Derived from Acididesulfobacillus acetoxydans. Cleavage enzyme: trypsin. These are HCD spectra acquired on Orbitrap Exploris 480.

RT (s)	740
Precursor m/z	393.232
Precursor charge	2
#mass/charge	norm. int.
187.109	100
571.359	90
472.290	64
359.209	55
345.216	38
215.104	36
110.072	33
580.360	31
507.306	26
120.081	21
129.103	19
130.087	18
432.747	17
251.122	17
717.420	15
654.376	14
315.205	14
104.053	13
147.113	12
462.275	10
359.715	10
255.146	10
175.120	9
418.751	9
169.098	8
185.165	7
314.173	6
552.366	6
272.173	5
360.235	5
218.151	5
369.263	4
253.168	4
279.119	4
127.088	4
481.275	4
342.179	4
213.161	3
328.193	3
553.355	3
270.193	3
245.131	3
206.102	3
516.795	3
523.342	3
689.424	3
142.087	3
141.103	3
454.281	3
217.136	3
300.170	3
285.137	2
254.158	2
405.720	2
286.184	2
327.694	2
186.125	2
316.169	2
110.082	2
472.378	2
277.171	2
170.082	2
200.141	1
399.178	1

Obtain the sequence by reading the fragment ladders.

The 2+ precursor at m/z 393.232 corresponds to a neutral mass of 784.449 Da.

The y series goes from the C-terminus, and its starting value is water plus a proton (19.018):
y1 175.120: +156.102 = R
y2 272.173: +97.053 = P
y3 359.209: +87.036 = S
y4 472.290: +113.081 = L/I
y5 571.359: +99.069 = V
Mass difference, last y ion to MH+: 214.10 = a mass that would fit D + V

Series: b; read from: N-terminus; start: a proton (1.007):
b2 215.104: +214.097 = a mass that would fit D + V
b3 314.173: +99.069 = V

These steps get as far as <gap 214.097>VLSPR, leaving the gaps open. L = Leu or Ile.

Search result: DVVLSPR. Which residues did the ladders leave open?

214.097: DV, 214.095 by calculation
The whole peptide comes to 784.444 Da, against 784.449 measured.

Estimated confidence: 0.99
What each peak is:
175.120: y1
185.165: int. VL-CO
187.109: a2
213.161: int. VL
215.104: b2
255.146: y2-NH3
272.173: y2
286.184: y5^2
314.173: b3
342.179: y3-NH3
359.209: y3
454.281: y4-H2O
472.290: y4
571.359: y5
Probable co-eluting peptide: IRVPGGHFPAK, 3+, precursor 393.57. Ions: y1 147.113, y2 218.151, b2 270.193, y3 315.205, b3 369.263, y4 462.275, b5 523.342, b6 580.360, b7 717.420